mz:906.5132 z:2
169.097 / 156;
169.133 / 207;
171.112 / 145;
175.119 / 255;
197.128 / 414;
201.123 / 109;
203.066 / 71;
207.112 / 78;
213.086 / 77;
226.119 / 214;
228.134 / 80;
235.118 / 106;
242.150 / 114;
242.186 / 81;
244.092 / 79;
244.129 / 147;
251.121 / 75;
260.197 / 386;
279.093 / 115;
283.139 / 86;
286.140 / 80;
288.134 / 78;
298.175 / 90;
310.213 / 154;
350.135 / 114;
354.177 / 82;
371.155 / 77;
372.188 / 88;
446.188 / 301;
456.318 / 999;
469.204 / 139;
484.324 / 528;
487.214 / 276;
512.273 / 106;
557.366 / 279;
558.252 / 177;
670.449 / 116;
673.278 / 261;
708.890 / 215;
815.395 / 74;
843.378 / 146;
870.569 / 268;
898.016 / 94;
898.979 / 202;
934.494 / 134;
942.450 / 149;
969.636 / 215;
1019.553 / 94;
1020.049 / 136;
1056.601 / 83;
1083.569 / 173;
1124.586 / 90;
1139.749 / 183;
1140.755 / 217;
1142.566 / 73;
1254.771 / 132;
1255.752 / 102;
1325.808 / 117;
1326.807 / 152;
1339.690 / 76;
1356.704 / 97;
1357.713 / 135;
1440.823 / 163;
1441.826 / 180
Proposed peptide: AGDKDADGLVSLLTPVIK (very strong)
Mods: none | Theoretical neutral mass: 1811.0040 Da | Mass error: +4.3 ppm | Intensity explained: 63% | Cleavages seen: 11 of 17 | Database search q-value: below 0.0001 | Source protein: 3-methylmercaptopropionyl-CoA dehydrogenase (SPO2915, Q5LPD3) | Residues: 375-392 | Species: Ruegeria pomeroyi | Precursor neutral mass: 1811.012 Da | Residues whose order the peaks leave open: A1-D3, G8-L9, S11-L12, P15-V16, I17-K18
Interpreted peaks:
  169.133 internal-PV-CO
  171.112 internal-GL
  197.128 internal-PV
  201.123 internal-SL
  242.186 y2-H2O
  244.092 b3
  244.129 internal-DK
  260.197 y2
  286.140 internal-DGL
  298.175 internal-TPV
  310.213 internal-PVI
  354.177 b4-H2O
  372.188 b4
  456.318 y4
  469.204 b5-H2O
  487.214 b5
  557.366 y5
  558.252 b6
  670.449 y6
  673.278 b7
  815.395 a9
  843.378 b9
  870.569 y8
  942.450 b10
  969.636 y9
  1139.749 y11
  1140.755 y11 M+1
  1142.566 b12
  1254.771 y12
  1325.808 y13
  1326.807 y13 M+1
  1339.690 b14-NH3
  1356.704 b14
  1357.713 b14 M+1
  1440.823 y14
  1441.826 y14 M+1

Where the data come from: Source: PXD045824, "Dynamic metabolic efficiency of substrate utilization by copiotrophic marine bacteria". Species listed for the study: Alteromonas macleodii and Ruegeria pomeroyi DSS-3. Digestion of the proteins employed trypsin. The instrument in this experiment was Orbitrap Fusion.